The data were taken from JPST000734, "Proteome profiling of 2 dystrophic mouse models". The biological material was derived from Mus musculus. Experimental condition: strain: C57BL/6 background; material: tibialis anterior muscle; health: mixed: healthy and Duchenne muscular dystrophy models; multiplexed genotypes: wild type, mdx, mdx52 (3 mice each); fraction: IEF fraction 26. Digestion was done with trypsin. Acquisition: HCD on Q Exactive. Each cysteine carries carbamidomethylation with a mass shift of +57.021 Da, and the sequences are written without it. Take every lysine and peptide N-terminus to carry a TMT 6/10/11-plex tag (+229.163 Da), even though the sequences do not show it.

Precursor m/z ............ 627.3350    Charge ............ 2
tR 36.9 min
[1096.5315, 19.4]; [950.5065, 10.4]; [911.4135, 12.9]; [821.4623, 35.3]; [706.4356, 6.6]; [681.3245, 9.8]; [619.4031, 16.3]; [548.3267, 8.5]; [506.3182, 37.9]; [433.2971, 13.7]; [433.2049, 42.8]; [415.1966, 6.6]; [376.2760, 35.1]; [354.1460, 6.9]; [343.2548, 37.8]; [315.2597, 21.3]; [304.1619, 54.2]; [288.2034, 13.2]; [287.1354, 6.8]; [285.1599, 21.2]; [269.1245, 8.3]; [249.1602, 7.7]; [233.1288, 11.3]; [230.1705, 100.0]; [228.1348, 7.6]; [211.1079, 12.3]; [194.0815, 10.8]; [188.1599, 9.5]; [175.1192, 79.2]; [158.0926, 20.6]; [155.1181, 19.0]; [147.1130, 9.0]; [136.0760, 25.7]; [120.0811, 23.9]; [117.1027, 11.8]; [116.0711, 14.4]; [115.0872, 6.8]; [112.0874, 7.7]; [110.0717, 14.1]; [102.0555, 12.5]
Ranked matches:
1. LYLSDEER	very high, 99%
Elemental formula: C52[13C]4H89N12[15N]O19 | Theoretical neutral mass: 1252.6502 Da | Error: +4.2 ppm | Share of listed intensity explained: 64% | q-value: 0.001 | Species: Mus musculus | Neutral mass: 1252.655 Da
Peak identities:
* 102.0555 = E immonium
* 112.0874 = R-NH3 immonium
* 136.0760 = Y immonium
* 158.0926 = y1-NH3
* 175.1192 = y1
* 230.1705 = cleaved tag
* 287.1354 = y2-NH3
* 304.1619 = y2
* 315.2597 = a1
* 343.2548 = b1
* 415.1966 = y3-H2O
* 433.2049 = y3
* 506.3182 = b2
* 619.4031 = b3
* 706.4356 = b4
* 821.4623 = b5
* 911.4135 = y7
* 950.5065 = b6